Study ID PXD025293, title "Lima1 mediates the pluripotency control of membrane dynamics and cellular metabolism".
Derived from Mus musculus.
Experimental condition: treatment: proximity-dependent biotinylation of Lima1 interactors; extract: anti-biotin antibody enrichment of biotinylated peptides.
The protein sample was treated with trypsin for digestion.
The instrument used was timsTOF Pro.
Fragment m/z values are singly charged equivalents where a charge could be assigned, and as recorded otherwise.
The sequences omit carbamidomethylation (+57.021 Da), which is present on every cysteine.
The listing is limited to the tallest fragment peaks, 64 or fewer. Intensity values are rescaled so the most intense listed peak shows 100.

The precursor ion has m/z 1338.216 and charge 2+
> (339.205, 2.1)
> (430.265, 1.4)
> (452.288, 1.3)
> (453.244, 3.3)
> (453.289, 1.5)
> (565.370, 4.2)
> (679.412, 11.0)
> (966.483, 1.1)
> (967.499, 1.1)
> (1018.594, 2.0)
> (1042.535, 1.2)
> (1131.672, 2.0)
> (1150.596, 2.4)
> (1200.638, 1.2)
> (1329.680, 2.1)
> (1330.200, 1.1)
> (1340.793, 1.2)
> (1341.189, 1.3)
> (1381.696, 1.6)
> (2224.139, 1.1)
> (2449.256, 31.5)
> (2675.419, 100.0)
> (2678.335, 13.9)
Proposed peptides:
1. ILPQINPELLYQTSVSSQSFSPVK (0.90)
Mods: none
Chemical formula: C122H195N29O38
Backbone bonds with an ion: 9 of 23
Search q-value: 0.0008
From protein: MORC family CW-type zinc finger protein 3 (Morc3, F7BJB9)
Position in protein: 485-508
Organism: Mus musculus
Neutral mass: 2674.417 Da
Stretches of unproven order: P3-Q4, P7-L9, Q12-V15, S16-F20, S21-K24
Labelled peaks: {"430.265": "y4", "966.483": "y9", "1381.696": "y13", "2224.139": "y20", "2449.256": "y22 +PQ", "452.288": "b4", "565.370": "b5 +I", "679.412": "b6 +N", "1018.594": "b9 +PEL", "1131.672": "b10 +L", "2675.419": "prec", "453.244": "int. PQIN"}